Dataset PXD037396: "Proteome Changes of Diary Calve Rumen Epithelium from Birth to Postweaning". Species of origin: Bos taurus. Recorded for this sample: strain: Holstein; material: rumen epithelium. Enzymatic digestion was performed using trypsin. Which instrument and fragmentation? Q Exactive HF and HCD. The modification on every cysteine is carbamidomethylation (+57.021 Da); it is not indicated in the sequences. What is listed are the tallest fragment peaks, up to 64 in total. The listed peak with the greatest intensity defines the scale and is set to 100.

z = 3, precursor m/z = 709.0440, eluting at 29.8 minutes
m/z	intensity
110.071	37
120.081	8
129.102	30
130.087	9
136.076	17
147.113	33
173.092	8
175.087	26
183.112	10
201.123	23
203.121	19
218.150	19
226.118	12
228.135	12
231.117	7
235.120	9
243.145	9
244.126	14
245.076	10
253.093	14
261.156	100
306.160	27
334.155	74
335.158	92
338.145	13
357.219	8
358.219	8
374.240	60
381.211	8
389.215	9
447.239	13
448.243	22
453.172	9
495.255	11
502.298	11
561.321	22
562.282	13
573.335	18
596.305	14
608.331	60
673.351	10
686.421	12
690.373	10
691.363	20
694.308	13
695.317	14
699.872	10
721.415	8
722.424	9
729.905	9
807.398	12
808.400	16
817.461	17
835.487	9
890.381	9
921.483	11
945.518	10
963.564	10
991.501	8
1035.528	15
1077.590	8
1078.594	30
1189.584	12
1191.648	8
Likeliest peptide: MVELGHPAVGPIQAHQEALK
Reliability: 0.90
Next best: none
Mods: none
Matched intensity: 13%
Cleavages seen: 5 of 19
Source protein: Envoplakin (EVPL, E1B9N6)
Residues: 293-312
Precursor neutral mass: 2124.110 Da
Residues the ladder does not order: M1-V2, E3-H6, P7-V9, P11-L19
Labelled peaks:
- y(1), 147.113
- y(11), 1191.648
- y(14) 2+, 729.905
- b(2), 231.117
- b(10), 991.501
- y(1)-H2O, 129.102
- y(1)-NH3, 130.087
- a(2), 203.121
- immonium H, 110.071
Further peaks fit a co-eluting peptide: EVDEQMLAIQNK (2+, m/z 709.35): y(2) 261.156, y(3) 389.215, y(4) 502.298, y(5) 573.335, y(6) 686.421, y(7) 817.461, y(8) 945.518, y(10) 1189.584